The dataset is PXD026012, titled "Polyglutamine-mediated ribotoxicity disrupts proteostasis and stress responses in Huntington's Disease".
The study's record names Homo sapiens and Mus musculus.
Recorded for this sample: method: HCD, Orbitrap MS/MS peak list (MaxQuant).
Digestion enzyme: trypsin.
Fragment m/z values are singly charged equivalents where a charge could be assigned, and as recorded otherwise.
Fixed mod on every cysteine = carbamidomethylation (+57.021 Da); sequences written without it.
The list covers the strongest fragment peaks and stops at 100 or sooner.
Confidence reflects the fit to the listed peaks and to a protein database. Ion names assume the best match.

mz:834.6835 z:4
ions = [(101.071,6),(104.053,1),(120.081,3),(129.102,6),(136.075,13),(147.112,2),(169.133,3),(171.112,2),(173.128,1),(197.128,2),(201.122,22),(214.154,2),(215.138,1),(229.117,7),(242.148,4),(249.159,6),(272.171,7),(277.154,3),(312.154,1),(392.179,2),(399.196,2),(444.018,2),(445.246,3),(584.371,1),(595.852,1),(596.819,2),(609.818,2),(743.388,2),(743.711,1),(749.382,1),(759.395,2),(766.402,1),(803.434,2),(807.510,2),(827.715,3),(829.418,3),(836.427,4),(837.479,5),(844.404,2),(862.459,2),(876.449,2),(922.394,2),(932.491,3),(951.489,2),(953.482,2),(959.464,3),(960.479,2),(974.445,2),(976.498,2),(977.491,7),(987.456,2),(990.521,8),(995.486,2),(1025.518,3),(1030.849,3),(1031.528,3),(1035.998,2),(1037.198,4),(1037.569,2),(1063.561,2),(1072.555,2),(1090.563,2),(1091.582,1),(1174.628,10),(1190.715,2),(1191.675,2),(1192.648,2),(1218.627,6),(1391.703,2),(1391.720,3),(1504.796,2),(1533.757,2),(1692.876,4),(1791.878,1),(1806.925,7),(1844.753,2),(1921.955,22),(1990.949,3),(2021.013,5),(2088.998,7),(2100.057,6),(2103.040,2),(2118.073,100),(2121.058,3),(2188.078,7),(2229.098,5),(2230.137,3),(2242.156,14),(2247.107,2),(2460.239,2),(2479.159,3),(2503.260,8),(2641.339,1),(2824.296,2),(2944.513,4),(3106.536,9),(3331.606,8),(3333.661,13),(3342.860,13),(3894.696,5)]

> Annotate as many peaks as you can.
147.11 y1 +K | 1063.56 y10 | 1391.72 y13 +SLQ | 1504.80 y14 +I | 803.43 y15 2+ +T | 1692.88 y16 +S | 1806.93 y17 +N | 1921.96 y18 +D | 2021.01 y19 +V | 2118.07 y20 +P | 749.38 y21 3+ +Q | 2460.24 y23 +TL | 2944.51 y27 | 229.12 b2 +DI | 392.18 b3 +Y | 876.45 b7 | 977.49 b8 +T | 1090.56 b9 +L | 1218.63 b10 +Q | 609.82 b10 2+ | 129.10 y1-H2O | 2100.06 y20-H2O | 2229.10 y21-NH3 | 959.46 b8-H2O | 1072.56 b9-H2O | 201.12 a2 | 169.13 internal PV-CO | 171.11 internal VA | 197.13 internal PV | 214.15 internal LQ-CO | 215.14 internal LT | 242.15 internal LQ | 249.16 internal IY-CO | 277.15 internal IY | 312.15 internal PVD | 101.07 immonium Q | 104.05 immonium M | 136.08 immonium Y

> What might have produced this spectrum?
DIYDQKLTLQPVDNSTISLQMGTNKVASQK
Probability: 99%

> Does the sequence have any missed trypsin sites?
Missed sites: 2, after K6 and K25.

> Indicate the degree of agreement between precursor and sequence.
The calculated m/z equals 834.6842; accordingly, the error equals -0.9 ppm.